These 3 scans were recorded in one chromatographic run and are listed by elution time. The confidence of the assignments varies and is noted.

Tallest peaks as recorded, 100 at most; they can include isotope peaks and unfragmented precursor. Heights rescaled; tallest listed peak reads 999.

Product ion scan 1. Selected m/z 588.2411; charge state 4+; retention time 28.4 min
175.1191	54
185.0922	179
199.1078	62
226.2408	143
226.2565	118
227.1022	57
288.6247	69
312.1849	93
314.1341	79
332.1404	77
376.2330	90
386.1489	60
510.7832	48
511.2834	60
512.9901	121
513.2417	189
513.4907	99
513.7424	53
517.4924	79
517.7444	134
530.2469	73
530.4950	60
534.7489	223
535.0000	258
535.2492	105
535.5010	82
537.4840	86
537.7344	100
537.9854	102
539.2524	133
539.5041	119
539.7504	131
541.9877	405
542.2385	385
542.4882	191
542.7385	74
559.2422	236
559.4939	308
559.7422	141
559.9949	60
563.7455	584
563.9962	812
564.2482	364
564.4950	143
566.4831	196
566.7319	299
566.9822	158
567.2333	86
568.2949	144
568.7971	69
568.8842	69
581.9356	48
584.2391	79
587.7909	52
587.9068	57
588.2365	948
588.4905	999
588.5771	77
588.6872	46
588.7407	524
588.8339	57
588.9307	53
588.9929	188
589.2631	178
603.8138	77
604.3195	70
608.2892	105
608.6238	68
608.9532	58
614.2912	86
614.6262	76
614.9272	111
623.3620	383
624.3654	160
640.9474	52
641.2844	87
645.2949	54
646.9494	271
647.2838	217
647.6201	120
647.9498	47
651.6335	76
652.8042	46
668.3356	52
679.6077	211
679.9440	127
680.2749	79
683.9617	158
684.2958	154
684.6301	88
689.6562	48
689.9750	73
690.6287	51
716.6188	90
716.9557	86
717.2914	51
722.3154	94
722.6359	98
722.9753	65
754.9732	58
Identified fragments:
175.1191 → y1
623.3620 → y5
312.1849 → y5^2
376.2330 → y6^2
652.8042 → y11^2
679.6077 → y17^3
754.9732 → y19^3
566.4831 → y19^4
185.0922 → b2
314.1341 → b3
332.1404 → b6^2
510.7832 → y9-H3PO4^2
568.2949 → y10-H3PO4^2
603.8138 → y11-H3PO4^2
668.3356 → y12-H3PO4^2
563.7455 → parent-H3PO4^4
588.2365 → parent^4
511.2834 → y9-H3PO4^2 iso1
563.9962 → parent-H3PO4^4 iso1
564.2482 → parent-H3PO4^4 iso2
564.4950 → parent-H3PO4^4 iso3
566.7319 → y19^4 iso1
566.9822 → y19^4 iso2
567.2333 → y19^4 iso3
568.7971 → y10-H3PO4^2 iso1
588.4905 → parent^4 iso1
588.7407 → parent^4 iso2
588.9929 → parent^4 iso3
604.3195 → y11-H3PO4^2 iso1
624.3654 → y5 iso1
679.9440 → y17^3 iso1
680.2749 → y17^3 iso2
Interpretation: SPEPHDSS(ph)EADS(ph)AEKPTHIR, 70% or SPEPHDS(ph)SEADS(ph)AEKPTHIR, 30%
Localization is not certain.

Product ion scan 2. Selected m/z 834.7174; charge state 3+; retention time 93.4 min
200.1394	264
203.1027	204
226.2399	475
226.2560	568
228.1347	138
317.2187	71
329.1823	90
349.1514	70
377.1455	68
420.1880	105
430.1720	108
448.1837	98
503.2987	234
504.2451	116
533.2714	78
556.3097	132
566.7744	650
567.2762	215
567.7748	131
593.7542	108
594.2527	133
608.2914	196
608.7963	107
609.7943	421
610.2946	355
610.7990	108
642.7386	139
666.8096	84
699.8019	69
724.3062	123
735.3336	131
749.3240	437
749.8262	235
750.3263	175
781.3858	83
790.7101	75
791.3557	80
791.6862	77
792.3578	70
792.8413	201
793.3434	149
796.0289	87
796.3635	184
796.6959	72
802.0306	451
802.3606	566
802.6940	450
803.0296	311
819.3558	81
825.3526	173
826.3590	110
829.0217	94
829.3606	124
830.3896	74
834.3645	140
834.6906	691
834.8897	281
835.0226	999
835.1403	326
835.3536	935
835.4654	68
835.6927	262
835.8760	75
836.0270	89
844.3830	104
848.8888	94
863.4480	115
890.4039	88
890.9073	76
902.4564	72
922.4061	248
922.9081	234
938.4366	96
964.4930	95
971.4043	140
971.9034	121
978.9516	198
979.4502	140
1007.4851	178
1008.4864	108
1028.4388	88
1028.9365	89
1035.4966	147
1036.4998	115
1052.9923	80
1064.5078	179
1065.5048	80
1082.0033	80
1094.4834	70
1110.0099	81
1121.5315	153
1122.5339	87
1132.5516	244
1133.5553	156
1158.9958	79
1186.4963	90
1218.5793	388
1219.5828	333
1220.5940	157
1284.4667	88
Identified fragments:
724.3062 → y6
825.3526 → y7
938.4366 → y8
1035.4966 → y9
1132.5516 → y10
566.7744 → y10^2
749.3240 → y13^2
792.8413 → y14^2
228.1347 → b2
329.1823 → b3
556.3097 → b5
608.2914 → y11-H3PO4^2
200.1394 → a2
567.2762 → y10^2 iso1
567.7748 → y10^2 iso2
608.7963 → y11-H3PO4^2 iso1
749.8262 → y13^2 iso1
750.3263 → y13^2 iso2
793.3434 → y14^2 iso1
826.3590 → y7 iso1
1036.4998 → y9 iso1
1133.5553 → y10 iso1
Interpretation: NITNLQSFSPST(ph)PPLTTSSNC(cam)R, 85% or NITNLQSFSPS(ph)TPPLTTSSNC(cam)R, 15%
Localization is not certain.
Theoretical neutral mass: 2501.1258 Da
Error: +1.8 ppm
Share of listed intensity explained: 23%
Order taken from the database: N1-I2, N4-L5, Q6-F8, P10-T12, T17-R22

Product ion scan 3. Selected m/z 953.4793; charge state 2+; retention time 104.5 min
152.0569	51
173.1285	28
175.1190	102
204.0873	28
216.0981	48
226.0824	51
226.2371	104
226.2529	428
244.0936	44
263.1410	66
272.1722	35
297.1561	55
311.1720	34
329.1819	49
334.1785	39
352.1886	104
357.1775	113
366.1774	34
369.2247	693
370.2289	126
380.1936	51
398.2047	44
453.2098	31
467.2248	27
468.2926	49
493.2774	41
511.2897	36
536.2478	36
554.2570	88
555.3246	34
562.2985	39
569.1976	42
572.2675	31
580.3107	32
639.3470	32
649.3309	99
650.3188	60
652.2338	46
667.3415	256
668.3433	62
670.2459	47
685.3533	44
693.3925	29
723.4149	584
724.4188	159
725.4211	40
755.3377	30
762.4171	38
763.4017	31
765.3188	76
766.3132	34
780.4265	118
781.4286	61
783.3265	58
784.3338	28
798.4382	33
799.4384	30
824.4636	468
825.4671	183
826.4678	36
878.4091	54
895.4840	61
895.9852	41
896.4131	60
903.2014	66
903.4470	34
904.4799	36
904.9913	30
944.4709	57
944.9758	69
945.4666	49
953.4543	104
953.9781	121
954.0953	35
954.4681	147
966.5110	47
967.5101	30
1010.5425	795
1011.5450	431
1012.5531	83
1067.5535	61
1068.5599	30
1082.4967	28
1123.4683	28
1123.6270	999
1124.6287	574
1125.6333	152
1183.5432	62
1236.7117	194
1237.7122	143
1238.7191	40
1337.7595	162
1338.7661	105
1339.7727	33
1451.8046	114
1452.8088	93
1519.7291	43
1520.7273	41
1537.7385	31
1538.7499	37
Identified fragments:
175.1190 → y1
272.1722 → y2
369.2247 → y3
468.2926 → y4
555.3246 → y5
723.4149 → y7
824.4636 → y8
1010.5425 → y9
1123.6270 → y10
1236.7117 → y11
1337.7595 → y12
1451.8046 → y13
569.1976 → b5
670.2459 → b6
783.3265 → b7
896.4131 → b8
1082.4967 → b9
1183.5432 → b10
1537.7385 → b14
244.0936 → b3-H3PO4
357.1775 → b4-H3PO4
572.2675 → b6-H3PO4
652.2338 → b6-H2O
685.3533 → b7-H3PO4
765.3188 → b7-H2O
798.4382 → b8-H3PO4
878.4091 → b8-H2O
1519.7291 → b14-H2O
755.3377 → a7
944.4709 → parent-H2O^2
216.0981 → internal NT
311.1720 → internal LNT-H2O
329.1819 → internal LNT
370.2289 → y3 iso1
724.4188 → y7 iso1
725.4211 → y7 iso2
784.3338 → b7 iso1
799.4384 → b8-H3PO4 iso1
825.4671 → y8 iso1
826.4678 → y8 iso2
944.9758 → parent-H2O^2 iso1
1011.5450 → y9 iso1
1012.5531 → y9 iso2
1124.6287 → y10 iso1
1125.6333 → y10 iso2
1237.7122 → y11 iso1
1238.7191 → y11 iso2
1338.7661 → y12 iso1
1339.7727 → y12 iso2
1452.8088 → y13 iso1
1520.7273 → b14-H2O iso1
1538.7499 → b14 iso1
Interpretation: SSS(ph)LNTIIWTPASVPPR, 45% or S(ph)SSLNTIIWTPASVPPR, 40% or SS(ph)SLNTIIWTPASVPPR, 15%
Localization is not certain.

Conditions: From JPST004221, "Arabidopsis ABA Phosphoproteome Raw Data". The material is from Arabidopsis thaliana. The peptides come from proteins digested with trypsin. The instrument was Q Exactive, and the fragmentation method was HCD.